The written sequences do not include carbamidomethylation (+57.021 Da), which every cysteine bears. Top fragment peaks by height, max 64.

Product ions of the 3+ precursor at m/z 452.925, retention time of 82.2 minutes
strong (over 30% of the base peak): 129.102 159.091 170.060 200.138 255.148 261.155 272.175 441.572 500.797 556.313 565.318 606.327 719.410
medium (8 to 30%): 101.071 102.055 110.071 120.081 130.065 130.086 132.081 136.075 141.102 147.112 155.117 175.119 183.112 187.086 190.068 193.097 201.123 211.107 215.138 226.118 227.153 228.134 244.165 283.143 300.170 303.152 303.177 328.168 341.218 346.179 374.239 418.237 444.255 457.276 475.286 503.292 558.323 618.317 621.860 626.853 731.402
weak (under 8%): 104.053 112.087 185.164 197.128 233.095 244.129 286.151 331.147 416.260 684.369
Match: NLELRLDSLQR (0.99)
Modifications: none | Monoisotopic mass: 1355.7521 Da | Cleavages seen: 10 of 10 | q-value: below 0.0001 | Protein match: Periplakin (PPL, A0A671V0I1) | Organism: Sparus aurata | Residues whose order the peaks leave open: none
Ion assignments: 101.071 Imm-Q, 102.055 Imm-E, 112.087 Imm-R-17, 175.119 y1, 200.138 a2, 211.107 b2-17, 228.134 b2, 286.151 y2-17, 303.177 y2, 416.260 y3, 444.255 y7^2, 500.797 y8^2, 503.292 y4, 556.313 y9-18^2, 565.318 y9^2, 618.317 y5, 621.860 y10^2, 731.402 y6
Further peaks fit a co-eluting peptide: WLMTLNK (2+, m/z 453.25): 147.112 y1, 261.155 y2, 300.170 b2, 374.239 y3, 475.286 y4, 606.327 y5, 719.410 y6

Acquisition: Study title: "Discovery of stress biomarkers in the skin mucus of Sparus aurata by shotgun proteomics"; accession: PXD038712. The sample under study is from Sparus aurata. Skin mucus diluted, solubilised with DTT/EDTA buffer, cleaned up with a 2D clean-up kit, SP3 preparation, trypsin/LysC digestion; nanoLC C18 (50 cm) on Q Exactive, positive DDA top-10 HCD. The sample: material: skin mucus; treatment: hypoxia. The proteins underwent trypsin digestion. Recorded on Q Exactive.